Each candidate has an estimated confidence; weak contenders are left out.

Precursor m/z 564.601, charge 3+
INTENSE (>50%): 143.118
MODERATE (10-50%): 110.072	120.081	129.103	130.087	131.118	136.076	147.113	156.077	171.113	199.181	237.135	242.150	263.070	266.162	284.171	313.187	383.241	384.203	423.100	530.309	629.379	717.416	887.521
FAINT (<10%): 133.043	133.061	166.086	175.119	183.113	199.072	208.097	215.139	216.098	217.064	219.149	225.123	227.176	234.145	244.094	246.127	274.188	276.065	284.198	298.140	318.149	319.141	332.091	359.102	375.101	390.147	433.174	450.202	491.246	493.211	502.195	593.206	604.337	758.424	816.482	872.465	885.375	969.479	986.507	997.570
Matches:
* AVM(+15.99)DC(+57.02)LNNEVFVHK [confident]
Mods: oxidation on M3 and carbamidomethylation on C5; Elemental formula: C72H114N20O23S2; Calculated mass: 1690.7807 Da; Backbone bonds with an ion: 12 of 13; Measured neutral mass: 1690.781 Da; Order taken from the database: A1-V2
Fragment matches:
mz,ion
143.118,a2+
284.171,y2+
110.072,imm. H
171.113,b2+
266.162,y2-H2O+
147.113,y1+
129.103,y1-H2O+
530.309,y4+
130.087,y1-NH3+
120.081,imm. F
263.070,int. M(+15.99)D
423.100,int. M(+15.99)DC(+57.02)
629.379,y5+
383.241,y3+
384.203,int. FVH
237.135,int. VH
133.043,imm. C(cam)
276.065,int. DC(+57.02)
986.507,y8+
593.206,b5+
969.479,y8-NH3+
872.465,y7+
758.424,y6+
318.149,b3+
433.174,b4+
244.094,int. NE
216.098,int. NE-CO

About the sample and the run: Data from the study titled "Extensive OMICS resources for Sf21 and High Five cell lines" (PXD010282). Species in the dataset: Spodoptera frugiperda and Trichoplusia ni. Sample details: strain: Sf21; material: cells; extract: tryptic peptides, high pH reversed-phase prefractionated; method: MaxQuant Andromeda peak list, HCD FTMS. Digested with trypsin. Fragment m/z values are singly charged equivalents where a charge could be assigned, and as recorded otherwise.